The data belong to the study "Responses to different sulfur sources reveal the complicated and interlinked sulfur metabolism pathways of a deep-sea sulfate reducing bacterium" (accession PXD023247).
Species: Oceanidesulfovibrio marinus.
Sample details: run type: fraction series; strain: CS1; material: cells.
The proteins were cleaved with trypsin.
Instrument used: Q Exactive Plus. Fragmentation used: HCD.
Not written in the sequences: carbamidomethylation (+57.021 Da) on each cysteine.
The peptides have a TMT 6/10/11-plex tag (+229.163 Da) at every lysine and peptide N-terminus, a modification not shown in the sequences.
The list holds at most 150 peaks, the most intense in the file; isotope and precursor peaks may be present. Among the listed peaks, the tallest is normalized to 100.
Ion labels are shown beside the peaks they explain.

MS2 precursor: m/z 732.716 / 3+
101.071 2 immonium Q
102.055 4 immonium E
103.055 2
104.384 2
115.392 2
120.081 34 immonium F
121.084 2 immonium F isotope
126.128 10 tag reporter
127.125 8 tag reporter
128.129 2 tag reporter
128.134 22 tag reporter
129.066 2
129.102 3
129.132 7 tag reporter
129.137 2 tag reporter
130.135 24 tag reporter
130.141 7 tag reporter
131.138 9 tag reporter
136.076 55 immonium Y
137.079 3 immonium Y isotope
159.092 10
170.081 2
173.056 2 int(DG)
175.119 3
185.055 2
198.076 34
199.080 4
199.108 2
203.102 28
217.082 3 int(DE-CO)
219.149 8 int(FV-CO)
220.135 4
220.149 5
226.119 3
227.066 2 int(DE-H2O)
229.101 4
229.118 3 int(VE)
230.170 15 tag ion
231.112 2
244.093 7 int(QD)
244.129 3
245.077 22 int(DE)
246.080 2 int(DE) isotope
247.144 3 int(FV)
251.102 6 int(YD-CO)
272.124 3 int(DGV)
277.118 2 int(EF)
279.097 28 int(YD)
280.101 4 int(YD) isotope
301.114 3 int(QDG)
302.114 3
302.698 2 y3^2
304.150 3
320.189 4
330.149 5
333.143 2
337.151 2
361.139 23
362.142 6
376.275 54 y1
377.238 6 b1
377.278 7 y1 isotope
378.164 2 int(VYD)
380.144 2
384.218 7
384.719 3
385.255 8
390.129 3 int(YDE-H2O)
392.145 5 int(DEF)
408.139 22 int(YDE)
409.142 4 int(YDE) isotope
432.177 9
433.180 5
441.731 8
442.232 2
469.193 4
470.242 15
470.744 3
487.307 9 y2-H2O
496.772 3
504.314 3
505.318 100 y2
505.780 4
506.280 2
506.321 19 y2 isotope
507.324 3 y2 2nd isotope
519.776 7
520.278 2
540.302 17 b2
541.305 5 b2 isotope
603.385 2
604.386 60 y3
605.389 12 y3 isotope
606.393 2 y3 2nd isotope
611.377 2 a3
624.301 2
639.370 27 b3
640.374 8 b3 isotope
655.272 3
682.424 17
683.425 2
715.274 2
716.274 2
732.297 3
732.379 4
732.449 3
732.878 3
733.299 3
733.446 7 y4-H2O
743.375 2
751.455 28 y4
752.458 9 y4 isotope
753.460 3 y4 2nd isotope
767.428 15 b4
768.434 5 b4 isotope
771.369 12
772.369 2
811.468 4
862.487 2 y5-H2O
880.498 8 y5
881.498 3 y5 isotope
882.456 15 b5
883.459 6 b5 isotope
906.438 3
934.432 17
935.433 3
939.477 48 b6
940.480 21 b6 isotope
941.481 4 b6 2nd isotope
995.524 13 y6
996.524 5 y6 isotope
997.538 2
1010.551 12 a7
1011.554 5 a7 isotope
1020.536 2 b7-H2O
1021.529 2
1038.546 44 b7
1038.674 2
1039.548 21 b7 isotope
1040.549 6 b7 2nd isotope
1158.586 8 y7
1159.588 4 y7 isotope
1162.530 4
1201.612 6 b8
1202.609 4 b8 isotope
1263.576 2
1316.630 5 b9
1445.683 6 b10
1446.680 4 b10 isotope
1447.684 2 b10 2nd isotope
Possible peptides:
  FYVQDGVYDEFVEK (99%)
PTMs: only the fixed ones | Chemical formula: C98[13C]8H152N18[15N]2O30 | Matched intensity: 74% | Cleavages seen: 13 of 13 | Measured neutral mass: 2195.126 Da